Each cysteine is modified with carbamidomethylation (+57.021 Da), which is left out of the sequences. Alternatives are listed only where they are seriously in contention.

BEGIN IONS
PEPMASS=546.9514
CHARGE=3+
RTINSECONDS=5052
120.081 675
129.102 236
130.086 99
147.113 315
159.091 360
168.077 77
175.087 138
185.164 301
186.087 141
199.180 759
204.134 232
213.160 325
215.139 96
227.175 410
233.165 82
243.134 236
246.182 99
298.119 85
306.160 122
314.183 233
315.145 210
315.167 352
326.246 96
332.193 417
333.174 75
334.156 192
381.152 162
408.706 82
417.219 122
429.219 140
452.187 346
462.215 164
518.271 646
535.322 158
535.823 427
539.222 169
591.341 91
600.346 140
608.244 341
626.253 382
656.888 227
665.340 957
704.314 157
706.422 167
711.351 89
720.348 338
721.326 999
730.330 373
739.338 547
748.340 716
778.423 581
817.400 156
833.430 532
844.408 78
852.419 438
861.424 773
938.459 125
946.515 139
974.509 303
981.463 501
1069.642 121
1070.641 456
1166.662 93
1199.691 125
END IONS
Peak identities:
- 147.11: y1
- 204.13: y2
- 332.19: y3
- 518.27: y4
- 665.34: y5
- 333.17: y5++
- 778.42: y6
- 186.09: b2
- 429.22: b4
- 748.34: b7
- 861.42: b8
- 974.51: b9
- 129.10: y1-H2O
- 130.09: y1-NH3
- 314.18: y3-H2O
- 315.17: y3-NH3
- 168.08: b2-H2O
- 315.15: b6-H2O++
- 730.33: b7-H2O
- 720.35: a7
- 833.43: a8
- 946.52: a9
- 199.18: int LL-CO
- 215.14: int TL
- 227.18: int LL
- 306.16: int FW-CO
- 334.16: int FW
- 462.22: int FWQ
- 120.08: F immonium
- 159.09: W immonium
Putative IDs:
* ANSRMSTLLFWQGK: 0.99
Molecular formula: C73H115N21O20S; Precursor mass error: -1.5 ppm; Share of listed intensity explained: 57%; Bonds covered: 9 of 13; Protein match: PTB domain-containing adapter protein ced-6 isoform X1 (LOC113504275, A0A7E5WNI0); Residues the ladder does not order: A1-N2, S3-R4, M5-T7

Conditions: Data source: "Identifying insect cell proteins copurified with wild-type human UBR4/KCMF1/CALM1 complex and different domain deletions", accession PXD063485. Species: Trichoplusia ni. Sample details: strain: High Five cells; material: purified recombinant human UBR4/KCMF1/CALM1 complex with copurified insect proteins; extract: HisTrap affinity and size-exclusion purification. Digestion of the proteins employed trypsin. MS instrument: Orbitrap Exploris 480 | fragmentation: HCD.